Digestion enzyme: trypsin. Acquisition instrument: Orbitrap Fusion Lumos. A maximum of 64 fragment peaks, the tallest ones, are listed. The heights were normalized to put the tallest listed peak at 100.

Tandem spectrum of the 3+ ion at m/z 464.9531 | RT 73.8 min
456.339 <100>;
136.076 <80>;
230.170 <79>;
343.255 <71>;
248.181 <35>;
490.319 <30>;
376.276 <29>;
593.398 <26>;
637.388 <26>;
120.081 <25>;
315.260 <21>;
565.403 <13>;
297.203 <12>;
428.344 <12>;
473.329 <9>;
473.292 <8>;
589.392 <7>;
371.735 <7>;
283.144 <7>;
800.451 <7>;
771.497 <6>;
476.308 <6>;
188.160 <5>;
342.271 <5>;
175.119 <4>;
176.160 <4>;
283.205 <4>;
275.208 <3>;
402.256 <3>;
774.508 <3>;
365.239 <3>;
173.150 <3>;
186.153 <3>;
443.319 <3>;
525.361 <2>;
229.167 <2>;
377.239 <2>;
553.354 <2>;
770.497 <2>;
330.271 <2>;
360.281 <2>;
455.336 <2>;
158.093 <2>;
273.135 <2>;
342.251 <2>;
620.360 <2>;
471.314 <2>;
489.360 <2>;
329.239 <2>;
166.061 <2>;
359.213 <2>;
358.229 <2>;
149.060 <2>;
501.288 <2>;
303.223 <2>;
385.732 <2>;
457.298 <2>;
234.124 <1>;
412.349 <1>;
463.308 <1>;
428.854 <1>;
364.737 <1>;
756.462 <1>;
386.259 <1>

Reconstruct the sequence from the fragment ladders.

The 3+ precursor ion, m/z 464.9531, has neutral mass 1391.837 Da.

y ladder, starting at 19.018 for water plus a proton, read from the C-terminus:
y1 376.276: +357.258 = K(+229.16)
y2 490.319: +114.043 = N
y3 637.388: +147.069 = F
y4 800.451: +163.063 = Y
Between the last y ion and the whole peptide (MH+): 592.39 = a gap of unknown composition

Here is the b series, read from the N-terminus and starting from a proton (1.007):
b1 343.255: +342.248 = L/I with the terminal +229.16
b2 456.339: +113.084 = L/I
b3 593.398: +137.059 = H
b4 756.462: +163.064 = Y
Mass difference, last b ion to MH+ minus H2O: 618.37 = a gap of unknown composition

Record: peptide (+229.16)-IIHYFNK(+229.16), matched; mass 1391.833 Da, calculated. Telling L from I takes more than these masses.

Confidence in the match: confident, 99%
Marked peaks: [(456.339, "b2"), (136.076, "immonium Y"), (230.170, "intact tag"), (343.255, "b1"), (490.319, "y2"), (376.276, "y1"), (593.398, "b3"), (637.388, "y3"), (120.081, "immonium F"), (315.260, "a1"), (565.403, "a3"), (297.203, "b3²⁺"), (428.344, "a2"), (473.292, "y2-NH3"), (800.451, "y4"), (620.360, "y3-NH3"), (756.462, "b4")]